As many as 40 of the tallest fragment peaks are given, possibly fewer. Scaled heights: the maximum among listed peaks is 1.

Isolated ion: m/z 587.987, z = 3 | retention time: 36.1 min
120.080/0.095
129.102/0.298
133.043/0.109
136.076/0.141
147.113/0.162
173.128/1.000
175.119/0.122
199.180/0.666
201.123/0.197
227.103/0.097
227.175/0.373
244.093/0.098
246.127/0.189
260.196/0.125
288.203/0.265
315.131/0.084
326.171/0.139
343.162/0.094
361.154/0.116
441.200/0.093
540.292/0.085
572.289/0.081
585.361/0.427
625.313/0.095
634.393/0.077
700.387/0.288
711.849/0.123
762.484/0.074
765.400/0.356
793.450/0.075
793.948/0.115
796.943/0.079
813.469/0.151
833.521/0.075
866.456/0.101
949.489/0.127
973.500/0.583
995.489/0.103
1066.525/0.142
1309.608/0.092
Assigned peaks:
ion	m/z
y1	175.12
y2	288.20
y4	540.29
y6	765.40
y8	995.49
y9	1066.53
y11	1309.61
y12++	711.85
b2	227.18
a2	199.18
DQA internal	315.13
Assignment: LILIDQAETPQHDIR
Assignment confidence: 99%
Modified residues: none
Chemical formula: C77H128N22O25
Share of listed intensity explained: 31%
Cleavages seen: 9 of 14
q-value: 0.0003
Order taken from the database: D5-Q6, E8-T9, P10-Q11, H12-D13
Another precursor seems to contribute: TVC[+57.0215]IDPEVIK (2+), giving y1 147.11, b2 201.12, y2 260.20, b3 361.15, y5 585.36, y6 700.39, y7 813.47, y8 973.50

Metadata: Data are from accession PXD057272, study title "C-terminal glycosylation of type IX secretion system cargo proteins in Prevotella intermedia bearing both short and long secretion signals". The sample was obtained from Prevotella intermedia ATCC 25611 = DSM 20706. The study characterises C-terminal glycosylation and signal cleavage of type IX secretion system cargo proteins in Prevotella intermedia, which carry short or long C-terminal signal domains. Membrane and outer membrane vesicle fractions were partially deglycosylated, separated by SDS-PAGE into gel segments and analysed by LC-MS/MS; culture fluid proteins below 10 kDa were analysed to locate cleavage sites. The sample: strain: ATCC 25611; medium: brain-heart infusion and tryptic soy broth with hemin, vitamin K and cysteine; time: 24 h growth. Digestion protease: trypsin. These spectra were measured on Orbitrap Fusion Lumos.